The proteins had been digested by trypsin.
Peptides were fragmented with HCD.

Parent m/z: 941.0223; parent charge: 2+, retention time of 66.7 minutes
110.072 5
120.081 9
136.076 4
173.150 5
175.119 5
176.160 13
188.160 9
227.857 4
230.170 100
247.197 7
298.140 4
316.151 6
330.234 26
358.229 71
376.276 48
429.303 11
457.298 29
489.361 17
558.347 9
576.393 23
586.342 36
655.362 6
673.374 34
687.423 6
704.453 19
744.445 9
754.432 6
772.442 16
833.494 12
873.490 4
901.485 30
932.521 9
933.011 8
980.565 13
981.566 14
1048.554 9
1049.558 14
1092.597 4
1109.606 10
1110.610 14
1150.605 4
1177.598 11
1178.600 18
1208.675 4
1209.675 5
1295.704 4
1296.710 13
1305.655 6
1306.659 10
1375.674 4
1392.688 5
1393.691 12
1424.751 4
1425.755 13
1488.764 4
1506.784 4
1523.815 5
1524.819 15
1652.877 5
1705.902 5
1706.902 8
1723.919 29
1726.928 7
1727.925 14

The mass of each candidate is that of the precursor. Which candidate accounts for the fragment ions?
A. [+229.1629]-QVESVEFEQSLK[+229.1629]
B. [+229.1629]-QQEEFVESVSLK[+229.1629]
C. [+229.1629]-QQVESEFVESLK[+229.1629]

Select A ([+229.1629]-QVESVEFEQSLK[+229.1629]).

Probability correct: 0.99
Peak labels: 120.08 imm. F, 230.17 cleaved tag, 298.14 int(VES-H2O), 316.15 int(VES), 330.23 a1, 358.23 b1, 376.28 y1, 429.30 a2, 457.30 b2, 489.36 y2, 558.35 a3, 576.39 y3, 586.34 b3, 655.36 b4-H2O, 673.37 b4, 687.42 y4-NH3, 704.45 y4, 744.45 a5, 754.43 b5-H2O, 772.44 b5, 833.49 y5, 873.49 a6, 901.49 b6, 980.57 y6, 981.57 y6 13C, 1048.55 b7, 1109.61 y7, 1110.61 y7 13C, 1177.60 b8, 1208.68 y8, 1209.68 y8 13C, 1295.70 y9, 1305.66 b9, 1392.69 b10, 1424.75 y10, 1506.78 y11-NH3, 1523.82 y11